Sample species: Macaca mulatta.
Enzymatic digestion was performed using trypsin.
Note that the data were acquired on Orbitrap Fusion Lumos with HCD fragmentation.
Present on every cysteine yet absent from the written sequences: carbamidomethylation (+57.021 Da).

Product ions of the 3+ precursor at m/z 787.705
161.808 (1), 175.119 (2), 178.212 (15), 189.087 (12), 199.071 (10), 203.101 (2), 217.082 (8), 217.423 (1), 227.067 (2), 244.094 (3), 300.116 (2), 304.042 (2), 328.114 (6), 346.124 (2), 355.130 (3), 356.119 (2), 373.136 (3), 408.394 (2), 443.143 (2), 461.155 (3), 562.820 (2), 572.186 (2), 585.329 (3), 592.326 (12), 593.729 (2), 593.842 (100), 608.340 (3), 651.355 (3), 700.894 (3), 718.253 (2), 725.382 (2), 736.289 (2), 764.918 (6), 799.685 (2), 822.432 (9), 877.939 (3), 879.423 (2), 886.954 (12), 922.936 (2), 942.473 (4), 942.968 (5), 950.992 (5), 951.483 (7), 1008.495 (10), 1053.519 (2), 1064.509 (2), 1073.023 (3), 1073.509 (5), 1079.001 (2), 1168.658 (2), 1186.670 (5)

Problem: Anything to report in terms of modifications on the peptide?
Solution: No, none to report.

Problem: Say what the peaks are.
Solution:
175.119: y1+ +R
592.326: y5+
1186.670: y10+
593.842: y10++
651.355: y11++ +D
700.894: y12++ +V
764.918: y13++ +Q
822.432: y14++ +D
886.954: y15++ +E
950.992: y16++ +Q
1008.495: y17++ +D
1073.023: y18++ +E
217.082: b2+ +DT
346.124: b3+ +E
461.155: b4+ +D
718.253: b6+ +QE
1168.658: y10-H2O+
585.329: y10-NH3++
877.939: y15-H2O++
942.473: y16-NH3++
1064.509: y18-NH3++
199.071: b2-H2O+
328.114: b3-H2O+
443.143: b4-H2O+
572.186: b5-NH3+
189.087: a2+
244.094: internal DQ
373.136: internal EDQ
942.968: y16-NH3++ M+1

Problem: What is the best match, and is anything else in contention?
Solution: DTEDQEDQVDPRLIDGKMTR
Match confidence: very strong

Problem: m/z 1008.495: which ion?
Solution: You are looking at y17++ at m/z 1008.495, which corresponds to the last 17 residues (DQEDQVDPRLIDGKMTR), charge 2+.

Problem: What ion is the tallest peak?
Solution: The signal at m/z 593.842 is annotated y10++: the last 10 residues (PRLIDGKMTR), charge 2+.

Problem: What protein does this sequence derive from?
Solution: Vitamin K-dependent protein C (EGK_05773, G7NB47), residues 247 to 266 (not unique: other genes encoding it, 1).